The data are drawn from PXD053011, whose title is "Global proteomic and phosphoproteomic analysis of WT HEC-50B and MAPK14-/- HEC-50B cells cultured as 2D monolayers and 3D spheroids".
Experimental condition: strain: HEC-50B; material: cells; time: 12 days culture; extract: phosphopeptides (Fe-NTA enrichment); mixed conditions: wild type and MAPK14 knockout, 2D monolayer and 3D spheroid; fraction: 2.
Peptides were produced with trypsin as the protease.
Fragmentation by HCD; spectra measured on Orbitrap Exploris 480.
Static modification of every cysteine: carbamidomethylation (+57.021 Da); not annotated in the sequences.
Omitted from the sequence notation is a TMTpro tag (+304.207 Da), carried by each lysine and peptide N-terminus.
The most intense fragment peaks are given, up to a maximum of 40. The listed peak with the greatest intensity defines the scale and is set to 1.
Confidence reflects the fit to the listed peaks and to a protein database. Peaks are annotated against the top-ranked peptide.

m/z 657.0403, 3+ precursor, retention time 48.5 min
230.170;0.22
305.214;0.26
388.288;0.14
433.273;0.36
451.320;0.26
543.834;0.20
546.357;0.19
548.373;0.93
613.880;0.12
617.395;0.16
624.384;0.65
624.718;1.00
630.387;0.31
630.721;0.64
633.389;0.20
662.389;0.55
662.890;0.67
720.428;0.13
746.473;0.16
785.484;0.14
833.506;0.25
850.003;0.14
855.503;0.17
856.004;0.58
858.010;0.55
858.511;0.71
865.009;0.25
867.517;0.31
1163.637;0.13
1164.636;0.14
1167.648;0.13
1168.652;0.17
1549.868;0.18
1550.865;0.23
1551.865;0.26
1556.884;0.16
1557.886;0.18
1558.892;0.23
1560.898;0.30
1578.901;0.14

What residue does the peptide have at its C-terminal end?
Lysine, symbol K.

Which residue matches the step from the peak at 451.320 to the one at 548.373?
The distance between the peaks is 97.053, which fits the residue mass of proline (P), 97.053.

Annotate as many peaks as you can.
{"451.320": "y1", "548.373": "y2", "433.273": "b1", "546.357": "b2", "633.389": "b3", "746.473": "b4", "833.506": "b5", "543.834": "b7 2+", "617.395": "y3-H3PO4", "785.484": "y5-H3PO4", "662.389": "b10-H3PO4 2+", "624.384": "p-H3PO4 3+", "305.214": "cleaved tag", "624.718": "p-H3PO4 3+ iso1", "662.890": "b10-H3PO4 2+ iso1"}

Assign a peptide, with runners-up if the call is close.
- QLSLSPRPAS[Phospho]PK [99%]

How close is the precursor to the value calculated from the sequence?
Calc. m/z 657.0424, error -3.2 ppm.

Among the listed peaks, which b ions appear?
b1, b2, b3, b4, b5 and b7.

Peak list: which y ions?
y1 and y2.

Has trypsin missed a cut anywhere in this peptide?
Zero missed sites.